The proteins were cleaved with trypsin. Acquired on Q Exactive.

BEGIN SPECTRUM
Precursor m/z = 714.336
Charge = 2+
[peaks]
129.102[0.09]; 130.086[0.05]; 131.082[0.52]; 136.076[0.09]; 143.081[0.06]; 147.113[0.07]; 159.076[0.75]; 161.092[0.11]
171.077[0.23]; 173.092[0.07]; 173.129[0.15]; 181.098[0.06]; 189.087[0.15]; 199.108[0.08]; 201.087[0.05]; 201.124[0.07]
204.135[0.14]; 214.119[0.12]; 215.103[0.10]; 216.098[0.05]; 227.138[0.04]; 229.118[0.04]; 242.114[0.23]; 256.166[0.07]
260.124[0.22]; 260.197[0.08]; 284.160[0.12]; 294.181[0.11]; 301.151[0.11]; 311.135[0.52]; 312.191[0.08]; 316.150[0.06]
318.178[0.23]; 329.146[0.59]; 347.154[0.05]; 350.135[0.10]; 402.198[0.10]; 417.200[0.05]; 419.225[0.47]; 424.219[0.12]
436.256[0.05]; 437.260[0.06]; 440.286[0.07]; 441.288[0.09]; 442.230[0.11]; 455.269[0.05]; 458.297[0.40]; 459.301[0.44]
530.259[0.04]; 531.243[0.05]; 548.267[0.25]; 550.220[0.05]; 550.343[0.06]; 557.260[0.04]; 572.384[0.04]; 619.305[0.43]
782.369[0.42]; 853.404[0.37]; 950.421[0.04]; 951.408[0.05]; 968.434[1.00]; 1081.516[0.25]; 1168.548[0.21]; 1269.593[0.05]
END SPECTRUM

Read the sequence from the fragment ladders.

The precursor m/z of 714.336 at charge 2+ translates to a neutral mass of 1426.657 Da.

y ladder (C-terminus first), start = water + proton (19.018):
y1 147.113: +128.095 = K
y2 204.135: +57.022 = G
y3 318.178: +114.043 = N
y4 419.225: +101.047 = T
y5 548.267: +129.042 = E
y6 619.305: +71.038 = A
y7 782.369: +163.064 = Y
y8 853.404: +71.035 = A
y9 968.434: +115.030 = D
y10 1081.516: +113.082 = L/I
y11 1168.548: +87.032 = S
y12 1269.593: +101.045 = T
The whole peptide (MH+) lies 158.07 above the last y ion, matching perhaps A + S, or G + T (order unknown)

b series, N-terminal end first, starting from the mass of a proton (1.007):
b2 159.076: +158.069 = perhaps A + S, or G + T (order unknown)
b3 260.124: +101.048 = T
b4 347.154: +87.030 = S

Reading, N- to C-terminus: [158.069 Da]TSLDAYAETNGK (unresolved stretches are given as masses). L is written for L/I.

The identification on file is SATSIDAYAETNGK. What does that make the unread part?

SA weighs 158.069, for the gap of 158.069.
Its calculated mass is 1426.658 Da, and the precursor gives 1426.657.

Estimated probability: 99%
Annotated peaks: 129.102 -> y1-H2O; 130.086 -> y1-NH3; 131.082 -> a2; 136.076 -> immonium Y; 147.113 -> y1; 159.076 -> b2; 161.092 -> internal TS-CO; 171.077 -> internal TS-H2O; 173.092 -> internal AT; 173.129 -> internal SI-CO; 189.087 -> internal TS; 201.087 -> internal AE; 201.124 -> internal SI; 204.135 -> y2; 216.098 -> internal TN; 229.118 -> internal ID; 242.114 -> b3-H2O; 260.124 -> b3; 301.151 -> y3-NH3; 316.150 -> internal SID; 318.178 -> y3; 329.146 -> b4-H2O; 347.154 -> b4; 350.135 -> internal DAY; 402.198 -> y4-NH3; 417.200 -> internal TSID; 419.225 -> y4; 442.230 -> b5-H2O; 530.259 -> y5-H2O; 531.243 -> y5-NH3; 548.267 -> y5; 557.260 -> b6-H2O; 619.305 -> y6; 782.369 -> y7; 853.404 -> y8; 950.421 -> y9-H2O; 951.408 -> y9-NH3; 968.434 -> y9; 1081.516 -> y10; 1168.548 -> y11; 1269.593 -> y12